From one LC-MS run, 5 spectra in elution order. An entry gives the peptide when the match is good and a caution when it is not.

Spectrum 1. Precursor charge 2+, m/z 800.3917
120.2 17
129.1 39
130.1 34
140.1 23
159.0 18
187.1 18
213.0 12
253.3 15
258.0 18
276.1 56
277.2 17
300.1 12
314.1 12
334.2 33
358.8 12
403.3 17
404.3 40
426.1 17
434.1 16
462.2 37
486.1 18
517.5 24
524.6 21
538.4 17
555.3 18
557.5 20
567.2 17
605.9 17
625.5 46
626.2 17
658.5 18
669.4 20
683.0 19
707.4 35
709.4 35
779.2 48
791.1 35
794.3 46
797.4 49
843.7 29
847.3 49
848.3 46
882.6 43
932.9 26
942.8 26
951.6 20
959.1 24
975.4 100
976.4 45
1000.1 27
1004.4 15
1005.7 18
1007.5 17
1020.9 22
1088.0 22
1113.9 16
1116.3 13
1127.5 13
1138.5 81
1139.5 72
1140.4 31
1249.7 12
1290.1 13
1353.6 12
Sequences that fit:
#1 ADFQYQESNLRTK | 99%
Chemical formula: C69H106N20O24; Theoretical neutral mass: 1598.7689 Da; Intensity explained: 40%; Organism: Mus musculus; Order not shown by the fragments: A1-D2, E7-N9, R11-K13
Explained peaks: 120.2 is immonium F | 129.1 is y1-H2O | 159.0 is a2 | 187.1 is b2 | 334.2 is b3 | 404.3 is y3 | 434.1 is a4 | 462.2 is b4 | 517.5 is y4 | 625.5 is b5 | 707.4 is y11^2 | 791.1 is prec-H2O^2 | 847.3 is y7 | 975.4 is y8 | 976.4 is y8 M+1 | 1138.5 is y9 | 1139.5 is y9 M+1 | 1249.7 is y10-NH3

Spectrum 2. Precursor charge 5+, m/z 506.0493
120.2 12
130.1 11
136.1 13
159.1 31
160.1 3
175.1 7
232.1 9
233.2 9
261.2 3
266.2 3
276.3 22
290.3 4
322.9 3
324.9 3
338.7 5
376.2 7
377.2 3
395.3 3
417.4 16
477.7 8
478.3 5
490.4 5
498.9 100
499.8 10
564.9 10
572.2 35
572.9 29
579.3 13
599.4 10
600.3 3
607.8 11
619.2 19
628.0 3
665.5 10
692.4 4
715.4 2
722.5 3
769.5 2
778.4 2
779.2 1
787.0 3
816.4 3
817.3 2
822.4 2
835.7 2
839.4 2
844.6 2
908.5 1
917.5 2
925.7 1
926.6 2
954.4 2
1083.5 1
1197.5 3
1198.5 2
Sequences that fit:
#1 HKELAPYDENWFYTRAASTAR | 99%
Chemical formula: C114H164N32O34; Theoretical neutral mass: 2525.2088 Da; Intensity explained: 62%; Organism: Mus musculus; Order not shown by the fragments: H1-K2, L4-A5, T14-A20
Explained peaks: 120.2 is immonium F | 136.1 is immonium Y | 159.1 is immonium W | 175.1 is y1 | 266.2 is b2 | 290.3 is b5^2 | 338.7 is b6^2 | 395.3 is b3 | 417.4 is y8^2 | 477.7 is b8^2 | 498.9 is y9^2 | 572.2 is y10^2 | 579.3 is b5 | 599.4 is b10^2 | 665.5 is y11^2 | 692.4 is b11^2 | 715.4 is y7-NH3 | 722.5 is y12^2 | 787.0 is y13^2 | 816.4 is y8-NH3 | 817.3 is y8-NH3 M+1 | 822.4 is b7-NH3 | 839.4 is b7 | 844.6 is y14^2 | 954.4 is b8 | 1083.5 is b9 | 1197.5 is b10 | 1198.5 is b10 M+1

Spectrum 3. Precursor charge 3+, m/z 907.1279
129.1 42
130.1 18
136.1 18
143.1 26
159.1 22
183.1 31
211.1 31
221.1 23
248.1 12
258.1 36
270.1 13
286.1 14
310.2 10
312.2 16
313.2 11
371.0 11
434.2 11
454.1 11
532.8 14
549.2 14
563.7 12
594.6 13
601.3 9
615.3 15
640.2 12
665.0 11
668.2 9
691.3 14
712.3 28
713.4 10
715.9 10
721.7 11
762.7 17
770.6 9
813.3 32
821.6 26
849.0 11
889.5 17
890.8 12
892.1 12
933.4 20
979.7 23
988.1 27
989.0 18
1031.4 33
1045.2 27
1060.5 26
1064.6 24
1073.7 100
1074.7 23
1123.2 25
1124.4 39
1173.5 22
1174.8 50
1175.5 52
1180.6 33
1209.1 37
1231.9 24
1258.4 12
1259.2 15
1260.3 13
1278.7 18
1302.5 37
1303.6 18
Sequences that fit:
#1 AGELTEDEVERVITIMQNPRQYK | 99%
Chemical formula: C116H191N33O40S; Theoretical neutral mass: 2718.3647 Da; Intensity explained: 42%; Order not shown by the fragments: A1-G2, D7-E10, T14-I15, Q17-N18, R20-Q21, Y22-K23
Explained peaks: 129.1 is b2 | 136.1 is immonium Y | 258.1 is b3 | 310.2 is y2 | 371.0 is b4 | 532.8 is y8^2 | 594.6 is y4 | 601.3 is b6 | 615.3 is b11^2 | 665.0 is b12^2 | 691.3 is y5 | 712.3 is b13-H2O^2 | 721.7 is b13^2 | 821.6 is y20^3 | 933.4 is y7 | 1060.5 is y17^2 | 1064.6 is y8 | 1073.7 is b10 | 1074.7 is b10 M+1 | 1124.4 is y18^2 | 1175.5 is y19^2 | 1231.9 is y20^2 | 1278.7 is y10

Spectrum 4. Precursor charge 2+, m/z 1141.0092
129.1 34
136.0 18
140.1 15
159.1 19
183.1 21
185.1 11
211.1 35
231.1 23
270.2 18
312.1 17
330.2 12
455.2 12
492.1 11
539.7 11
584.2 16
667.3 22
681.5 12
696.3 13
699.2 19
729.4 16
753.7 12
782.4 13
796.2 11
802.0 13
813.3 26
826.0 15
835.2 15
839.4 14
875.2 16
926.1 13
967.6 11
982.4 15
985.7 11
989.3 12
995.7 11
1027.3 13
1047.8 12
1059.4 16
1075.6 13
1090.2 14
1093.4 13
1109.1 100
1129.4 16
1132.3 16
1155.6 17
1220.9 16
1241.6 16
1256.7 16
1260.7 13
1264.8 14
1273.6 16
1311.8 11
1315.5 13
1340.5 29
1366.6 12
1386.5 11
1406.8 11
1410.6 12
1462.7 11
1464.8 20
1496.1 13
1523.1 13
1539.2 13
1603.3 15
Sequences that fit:
#1 [Gln->pyro-Glu]-QITEEDLEGKTEEEIEM[Oxidation]MK | 55%
#2 [Gln->pyro-Glu]-QITEEDLEGKTEEEIEMM[Oxidation]K | 35%
Positional isomers that this scan does not fully resolve.
Organism: Mus musculus
Explained peaks for the leading candidate: 129.1 is y1-H2O | 455.2 is b4 | 584.2 is b5 | 667.3 is y5 | 699.2 is b6 | 796.2 is y6 | 1155.6 is y9 | 1340.5 is y11

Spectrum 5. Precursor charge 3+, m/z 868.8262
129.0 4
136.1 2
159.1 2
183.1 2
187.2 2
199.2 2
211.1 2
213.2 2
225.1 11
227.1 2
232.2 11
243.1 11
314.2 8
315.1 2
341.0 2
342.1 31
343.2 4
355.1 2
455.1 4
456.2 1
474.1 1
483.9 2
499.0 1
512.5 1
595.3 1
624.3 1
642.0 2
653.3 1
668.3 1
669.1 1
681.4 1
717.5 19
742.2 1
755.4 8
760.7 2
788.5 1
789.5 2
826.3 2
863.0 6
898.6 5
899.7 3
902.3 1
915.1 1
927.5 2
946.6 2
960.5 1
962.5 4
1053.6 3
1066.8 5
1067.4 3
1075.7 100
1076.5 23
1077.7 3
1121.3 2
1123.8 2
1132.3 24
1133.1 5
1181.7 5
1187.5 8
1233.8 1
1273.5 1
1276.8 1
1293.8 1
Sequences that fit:
#1 [Acetyl]-SLVIPEKFQHILRVLNTNIDGR | 90%
Chemical formula: C117H194N34O33; Theoretical neutral mass: 2603.4548 Da; Intensity explained: 71%; Order not shown by the fragments: S1-L2, P5-E6, F8-D20, G21-R22
Explained peaks: 225.1 is b2-H2O | 232.2 is y2 | 243.1 is b2 | 314.2 is a3 | 342.1 is b3 | 455.1 is b4 | 456.2 is b4 M+1 | 642.0 is y16^3 | 717.5 is y18^3 | 755.4 is y19^3 | 863.0 is prec-H2O^3 | 898.6 is y15^2 | 962.5 is y16^2 | 1067.4 is b9-NH3 | 1075.7 is y18^2 | 1132.3 is y19^2 | 1181.7 is y20^2 | 1187.5 is b20^2

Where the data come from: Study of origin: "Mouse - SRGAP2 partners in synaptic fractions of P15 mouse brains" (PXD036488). organism=Mus musculus. The study identifies proteins that form complexes with SRGAP2 in developing synapses. Experimental condition: strain: Swiss; material: brain synaptic membrane fraction; time: postnatal day 15; extract: co-immunoprecipitation, on-bead tryptic digest. Protein cleavage by trypsin. The measurements used Orbitrap Fusion as the mass spectrometer and HCD for fragmentation. Fragment m/z values are accurate only to about 0.5.